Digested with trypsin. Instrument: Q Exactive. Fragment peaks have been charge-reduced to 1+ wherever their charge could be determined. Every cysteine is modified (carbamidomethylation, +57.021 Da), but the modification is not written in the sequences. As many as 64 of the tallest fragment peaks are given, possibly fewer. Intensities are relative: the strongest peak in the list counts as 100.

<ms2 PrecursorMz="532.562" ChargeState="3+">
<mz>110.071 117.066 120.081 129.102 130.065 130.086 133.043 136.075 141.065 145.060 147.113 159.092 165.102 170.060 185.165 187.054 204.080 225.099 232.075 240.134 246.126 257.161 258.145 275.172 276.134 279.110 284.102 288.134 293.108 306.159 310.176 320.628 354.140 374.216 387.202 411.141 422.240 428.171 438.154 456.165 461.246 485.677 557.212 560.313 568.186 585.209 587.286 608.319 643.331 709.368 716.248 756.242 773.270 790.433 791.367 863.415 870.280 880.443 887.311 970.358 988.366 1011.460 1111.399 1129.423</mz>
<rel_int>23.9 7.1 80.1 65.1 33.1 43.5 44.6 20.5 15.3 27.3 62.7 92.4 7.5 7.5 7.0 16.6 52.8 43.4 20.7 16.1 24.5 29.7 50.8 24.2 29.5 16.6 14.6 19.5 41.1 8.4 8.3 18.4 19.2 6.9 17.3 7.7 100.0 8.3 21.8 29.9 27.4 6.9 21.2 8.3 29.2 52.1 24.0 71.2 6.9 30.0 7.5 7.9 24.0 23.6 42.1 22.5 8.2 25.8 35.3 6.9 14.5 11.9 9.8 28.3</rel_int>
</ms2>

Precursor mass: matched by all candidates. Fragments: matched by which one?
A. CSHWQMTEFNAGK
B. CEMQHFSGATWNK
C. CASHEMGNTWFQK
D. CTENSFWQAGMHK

Candidate C, CASHEMGNTWFQK.

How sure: 99%
Identified fragments: y1 +K (147.113) | y2 +Q (275.172) | y3 +F (422.240) | y4 +W (608.319) | y5 +T (709.368) | y8 +MGN (1011.460) | b2 +CA (232.075) | b4 +SH (456.165) | b5 +E (585.209) | b5^2+ (293.108) | b6 +M (716.248) | b7 +G (773.270) | b8 +N (887.311) | b9 +T (988.366) | y1-18 (129.102) | y1-17 (130.086) | y2-18 (257.161) | y2-17 (258.145) | b4-18 (438.154) | b5-18^2+ (284.102) | b8-17 (870.280) | b9-18 (970.358) | b9-18^2+ (485.677) | a1 (133.043) | a2 (204.080) | a4 (428.171) | a5 (557.212) | SH internal (225.099) | FQ internal (276.134) | TW internal (288.134) | SHE internal (354.140) | imm. H (110.071) | imm. F (120.081) | imm. W (159.092)